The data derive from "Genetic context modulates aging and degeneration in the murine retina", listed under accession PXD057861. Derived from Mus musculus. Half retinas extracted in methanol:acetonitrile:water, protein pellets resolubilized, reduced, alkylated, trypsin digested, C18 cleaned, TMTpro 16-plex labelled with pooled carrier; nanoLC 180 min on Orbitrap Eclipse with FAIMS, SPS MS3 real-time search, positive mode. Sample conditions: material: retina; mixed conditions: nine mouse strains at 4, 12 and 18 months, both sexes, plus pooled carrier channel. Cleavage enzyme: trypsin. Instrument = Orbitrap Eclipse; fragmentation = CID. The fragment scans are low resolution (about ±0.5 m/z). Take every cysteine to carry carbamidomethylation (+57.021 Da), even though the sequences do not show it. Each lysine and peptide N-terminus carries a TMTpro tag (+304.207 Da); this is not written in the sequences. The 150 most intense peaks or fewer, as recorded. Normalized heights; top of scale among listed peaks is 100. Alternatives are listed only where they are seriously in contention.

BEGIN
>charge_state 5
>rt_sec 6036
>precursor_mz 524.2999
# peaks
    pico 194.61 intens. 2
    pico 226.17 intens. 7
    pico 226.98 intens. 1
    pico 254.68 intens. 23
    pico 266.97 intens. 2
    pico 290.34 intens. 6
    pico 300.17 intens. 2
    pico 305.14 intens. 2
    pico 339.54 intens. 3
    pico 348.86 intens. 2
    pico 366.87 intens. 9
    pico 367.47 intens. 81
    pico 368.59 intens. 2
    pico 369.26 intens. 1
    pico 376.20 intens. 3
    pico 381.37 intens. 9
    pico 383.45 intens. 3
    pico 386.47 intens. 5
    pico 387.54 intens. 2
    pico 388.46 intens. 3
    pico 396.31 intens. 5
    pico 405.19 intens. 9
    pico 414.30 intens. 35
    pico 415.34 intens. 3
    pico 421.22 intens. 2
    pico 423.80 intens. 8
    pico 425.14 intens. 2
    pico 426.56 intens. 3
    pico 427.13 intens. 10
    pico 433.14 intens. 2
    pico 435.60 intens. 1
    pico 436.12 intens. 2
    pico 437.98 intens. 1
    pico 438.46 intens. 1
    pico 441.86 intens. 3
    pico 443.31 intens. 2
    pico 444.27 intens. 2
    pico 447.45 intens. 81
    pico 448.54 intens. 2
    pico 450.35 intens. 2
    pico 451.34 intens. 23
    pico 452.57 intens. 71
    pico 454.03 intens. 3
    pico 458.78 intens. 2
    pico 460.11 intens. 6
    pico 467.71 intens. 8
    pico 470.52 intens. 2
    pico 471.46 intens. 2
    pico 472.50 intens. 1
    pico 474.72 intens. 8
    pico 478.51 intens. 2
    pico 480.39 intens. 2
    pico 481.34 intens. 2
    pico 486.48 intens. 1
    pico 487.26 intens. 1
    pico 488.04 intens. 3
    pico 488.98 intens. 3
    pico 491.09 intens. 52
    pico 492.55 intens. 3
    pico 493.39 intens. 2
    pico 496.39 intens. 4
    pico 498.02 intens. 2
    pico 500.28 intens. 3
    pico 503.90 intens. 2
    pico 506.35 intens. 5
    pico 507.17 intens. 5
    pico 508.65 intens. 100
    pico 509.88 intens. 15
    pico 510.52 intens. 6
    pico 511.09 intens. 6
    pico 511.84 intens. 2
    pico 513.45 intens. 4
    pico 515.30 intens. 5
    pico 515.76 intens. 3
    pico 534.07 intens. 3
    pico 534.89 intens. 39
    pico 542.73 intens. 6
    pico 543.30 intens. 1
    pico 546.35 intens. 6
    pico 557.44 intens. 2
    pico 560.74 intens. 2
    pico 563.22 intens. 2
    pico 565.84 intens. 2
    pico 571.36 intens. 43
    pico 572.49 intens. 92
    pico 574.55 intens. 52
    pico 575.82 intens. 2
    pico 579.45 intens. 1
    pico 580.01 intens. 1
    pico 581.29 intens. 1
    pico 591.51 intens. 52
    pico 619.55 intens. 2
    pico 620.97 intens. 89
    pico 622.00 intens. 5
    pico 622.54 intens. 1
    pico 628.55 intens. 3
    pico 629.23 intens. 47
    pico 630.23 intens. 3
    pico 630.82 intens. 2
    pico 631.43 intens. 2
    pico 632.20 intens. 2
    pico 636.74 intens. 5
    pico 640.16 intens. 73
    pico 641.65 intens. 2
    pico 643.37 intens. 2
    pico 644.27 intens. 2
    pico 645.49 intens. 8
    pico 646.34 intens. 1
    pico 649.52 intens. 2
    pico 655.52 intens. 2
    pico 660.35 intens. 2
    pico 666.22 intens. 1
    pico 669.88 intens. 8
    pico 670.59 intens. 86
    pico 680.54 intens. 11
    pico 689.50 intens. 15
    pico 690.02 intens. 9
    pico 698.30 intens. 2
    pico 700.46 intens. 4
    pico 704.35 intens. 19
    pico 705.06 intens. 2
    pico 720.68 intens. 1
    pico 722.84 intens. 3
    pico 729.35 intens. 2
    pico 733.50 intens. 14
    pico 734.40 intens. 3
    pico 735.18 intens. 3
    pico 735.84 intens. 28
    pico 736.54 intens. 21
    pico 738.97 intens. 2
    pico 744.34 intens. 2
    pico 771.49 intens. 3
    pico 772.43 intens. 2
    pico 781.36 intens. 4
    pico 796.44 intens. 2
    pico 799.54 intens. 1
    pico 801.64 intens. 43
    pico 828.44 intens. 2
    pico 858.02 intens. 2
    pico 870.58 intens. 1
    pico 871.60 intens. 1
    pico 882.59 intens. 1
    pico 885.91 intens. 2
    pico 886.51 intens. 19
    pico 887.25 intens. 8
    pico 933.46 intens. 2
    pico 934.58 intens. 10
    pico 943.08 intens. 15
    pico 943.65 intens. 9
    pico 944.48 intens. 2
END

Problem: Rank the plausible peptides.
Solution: KDCEVVMMIGLPGAGK
Certainty: very strong
Other candidates: n/a

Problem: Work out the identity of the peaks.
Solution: 451.34 -> y1 | 254.68 -> y2^2 | 733.50 -> y5 | 367.47 -> y5^2 | 452.57 -> y7^2 | 574.55 -> y9^2 | 640.16 -> y10^2 | 689.50 -> y11^2 | 427.13 -> b2^2 | 571.36 -> b4^2 | 620.97 -> b5^2 | 670.59 -> b6^2 | 735.84 -> b7^2 | 801.64 -> b8^2 | 943.08 -> b11^2 | 508.65 -> y8^2 or y2 | 886.51 -> b10^2 or y7-NH3 | 734.40 -> y5 isotope

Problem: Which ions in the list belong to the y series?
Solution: y1, y2, y5, y7, y9, y10 and y11.

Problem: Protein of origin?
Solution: Heterogeneous nuclear ribonucleoprotein U (Hnrnpu, Q8VEK3), residues 471 to 486.

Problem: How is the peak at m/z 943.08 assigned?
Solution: The ion b11^2 accounts for m/z 943.08: the first 11 residues (KDCEVVMMIGL), charge 2+.

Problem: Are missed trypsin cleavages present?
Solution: Cleavage was missed after K1, for a total of 1.